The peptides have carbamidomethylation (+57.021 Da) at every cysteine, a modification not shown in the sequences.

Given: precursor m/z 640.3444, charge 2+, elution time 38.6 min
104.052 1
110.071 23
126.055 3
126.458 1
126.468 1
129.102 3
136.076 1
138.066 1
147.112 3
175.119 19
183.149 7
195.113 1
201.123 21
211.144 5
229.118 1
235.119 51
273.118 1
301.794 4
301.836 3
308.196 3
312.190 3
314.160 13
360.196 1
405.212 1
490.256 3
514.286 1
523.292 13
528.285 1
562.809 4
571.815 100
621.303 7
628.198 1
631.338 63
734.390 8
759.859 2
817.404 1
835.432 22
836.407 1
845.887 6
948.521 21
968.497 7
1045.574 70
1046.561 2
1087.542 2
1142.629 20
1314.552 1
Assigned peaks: 175.119 = y1, 490.256 = y4, 621.303 = y5, 734.390 = y6, 835.432 = y7, 948.521 = y8, 1045.574 = y9, 523.292 = y9 2+, 1142.629 = y10, 571.815 = y10 2+, 235.119 = b2, 273.118 = y2-NH3, 514.286 = y9-H2O 2+, 562.809 = y10-H2O 2+, 314.160 = b3-H2O, 528.285 = b5-H2O, 1087.542 = b10-H2O, 631.338 = precursor-H2O 2+, 183.149 = int. PL-CO, 195.113 = int. PP, 201.123 = int. TV, 211.144 = int. PL, 308.196 = int. PPL, 312.190 = int. PLT, 104.052 = M immonium, 110.071 = H immonium
Putative peptide: HPPLTLMTVDR
Confidence: 0.99
Chemical formula: C56H94N16O16S
Mass error: -0.9 ppm
Matched intensity: 91%
Bonds covered: 8 of 10
Source protein: Cysteine proteinase 1, mitochondrial (SMACR_01602, A0A8S9A574)
Location: 334-344
Organism: Sordaria macrospora
Order taken from the database: T8-D10

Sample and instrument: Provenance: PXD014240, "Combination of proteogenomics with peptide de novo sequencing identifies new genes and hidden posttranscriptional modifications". Derived from Sordaria macrospora. Experimental condition: strain: R19027 (wild type); genotype: wild type; genome: PRJNA391581; material: mycelium; time: 7 days; medium: BMM liquid medium; method: trypsin digestion, pH 8. The enzyme used for digestion was trypsin.